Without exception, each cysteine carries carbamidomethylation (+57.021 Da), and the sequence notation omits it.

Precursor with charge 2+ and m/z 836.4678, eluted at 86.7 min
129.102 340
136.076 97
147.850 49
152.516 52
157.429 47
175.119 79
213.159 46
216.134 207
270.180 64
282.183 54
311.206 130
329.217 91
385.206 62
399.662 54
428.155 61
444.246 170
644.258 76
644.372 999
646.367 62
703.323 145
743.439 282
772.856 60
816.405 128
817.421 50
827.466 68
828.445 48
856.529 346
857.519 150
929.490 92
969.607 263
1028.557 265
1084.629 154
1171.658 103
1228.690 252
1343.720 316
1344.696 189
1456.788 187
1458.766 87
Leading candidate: SKLDGSDILVPATLSR [0.99]
Theoretical neutral mass: 1670.9203 Da
Error: +0.4 ppm
Matched intensity: 73%
Cleavages seen: 10 of 15
Protein: beta-N-acetylhexosaminidase (BATR1942_19470, A0ABM5M3L6)
Fragment annotation:
* 644.372 = y(6)
* 856.529 = y(8)
* 1343.720 = y(13)
* 743.439 = y(7)
* 1028.557 = b(10)
* 969.607 = y(9)
* 1228.690 = y(12)
* 216.134 = b(2)
* 1456.788 = y(14)
* 444.246 = b(4)
* 1084.629 = y(10)
* 703.323 = b(7)
* 311.206 = b(3)-H2O
* 816.405 = b(8)
* 1171.658 = y(11)
* 929.490 = b(9)
* 329.217 = b(3)
* 175.119 = y(1)
* 827.466 = parent-H2O++
* 213.159 = internal LV

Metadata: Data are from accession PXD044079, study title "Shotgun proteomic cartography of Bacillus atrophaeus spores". The sample under study is from Bacillus atrophaeus ATCC 9372. The sample: strain: ATCC 9372; material: spores; extract: SDS-PAGE single band, trypsin digest. Enzyme: trypsin. Mass spectrometer used: Q Exactive HF.